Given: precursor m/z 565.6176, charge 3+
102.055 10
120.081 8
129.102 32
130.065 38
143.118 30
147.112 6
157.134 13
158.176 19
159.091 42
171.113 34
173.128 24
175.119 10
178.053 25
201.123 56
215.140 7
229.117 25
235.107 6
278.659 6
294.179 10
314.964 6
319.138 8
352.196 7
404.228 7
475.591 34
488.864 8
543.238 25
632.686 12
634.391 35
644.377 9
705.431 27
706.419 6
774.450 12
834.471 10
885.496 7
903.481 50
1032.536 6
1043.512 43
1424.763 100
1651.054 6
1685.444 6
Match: KEQDSWSEAGGILFK, 0.90
Calculated monoisotopic mass: 1693.8312 Da
Share of listed intensity explained: 22%
Bond coverage: 5 of 14
Protein: Chromatin assembly factor 1 subunit A (CHAF1A, Q13111)
Protein's organism: Homo sapiens
Measured neutral mass: 1693.831 Da
Residues the ladder does not order: K1-S7, G10-L13
Fragment annotation: Imm-E 102.055; Imm-F 120.081; y1-H2O+ 129.102; y1+ 147.112; Imm-W 159.091; y2+ 294.179; y6+ 634.391; y7+ 705.431; y8+ 834.471

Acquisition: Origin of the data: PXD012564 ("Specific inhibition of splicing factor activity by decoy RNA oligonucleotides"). The sample comes from Homo sapiens. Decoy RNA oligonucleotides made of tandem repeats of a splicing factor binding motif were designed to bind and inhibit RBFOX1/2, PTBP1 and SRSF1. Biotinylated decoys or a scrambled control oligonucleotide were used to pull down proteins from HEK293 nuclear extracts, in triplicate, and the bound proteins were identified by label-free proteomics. Conditions of this sample: strain: HEK293; material: nuclear extract; extract: biotinylated RNA oligonucleotide pull-down. The digestion used trypsin. The instrument was Q Exactive. The peak lists were processed by MaxQuant, which moves fragments of known charge to their 1+ m/z.